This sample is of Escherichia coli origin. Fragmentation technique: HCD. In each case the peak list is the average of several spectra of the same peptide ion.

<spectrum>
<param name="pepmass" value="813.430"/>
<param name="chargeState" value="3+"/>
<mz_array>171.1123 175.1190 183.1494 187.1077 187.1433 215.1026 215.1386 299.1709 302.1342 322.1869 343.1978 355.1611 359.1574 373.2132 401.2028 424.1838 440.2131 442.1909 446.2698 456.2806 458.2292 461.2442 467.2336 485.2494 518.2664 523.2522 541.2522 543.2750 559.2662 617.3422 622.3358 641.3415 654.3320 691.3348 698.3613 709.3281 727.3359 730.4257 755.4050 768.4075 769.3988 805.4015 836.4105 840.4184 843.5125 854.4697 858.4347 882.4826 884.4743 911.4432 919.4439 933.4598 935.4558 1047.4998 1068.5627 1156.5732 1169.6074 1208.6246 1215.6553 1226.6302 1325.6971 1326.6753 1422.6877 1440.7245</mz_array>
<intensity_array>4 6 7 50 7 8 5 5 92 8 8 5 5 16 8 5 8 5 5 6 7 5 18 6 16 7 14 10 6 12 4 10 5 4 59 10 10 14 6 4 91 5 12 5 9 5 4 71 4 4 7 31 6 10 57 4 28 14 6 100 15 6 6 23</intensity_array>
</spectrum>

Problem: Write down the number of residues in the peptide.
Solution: The peptide has 22 residues.

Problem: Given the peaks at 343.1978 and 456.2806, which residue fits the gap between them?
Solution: Observed difference: 113.0828. Matching residue: leucine or isoleucine (L/I). Residue mass: 113.0841.

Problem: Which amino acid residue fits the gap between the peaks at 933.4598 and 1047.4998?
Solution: Between the peaks lies a gap of 114.0400, matching asparagine (N), for which the residue mass is 114.0429.

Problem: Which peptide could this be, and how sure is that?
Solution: TIQLLEGELPSPINPPSGC[Propionamide]VFR
Match probability: 99%

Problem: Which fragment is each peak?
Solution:
y1+ 175.1190
y2+ 322.1869
y7+ 836.4105
y8+ 933.4598
y8++ 467.2336
y9+ 1047.4998
y17++ 935.4558
b2+ 215.1386
b3+ 343.1978
b4+ 456.2806
b8+ 884.4743
y8-H2O++ 458.2292
y12-H2O+ 1326.6753
y14-NH3++ 769.3988
a2+ 187.1433

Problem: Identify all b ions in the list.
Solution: b2, b3, b4 and b8.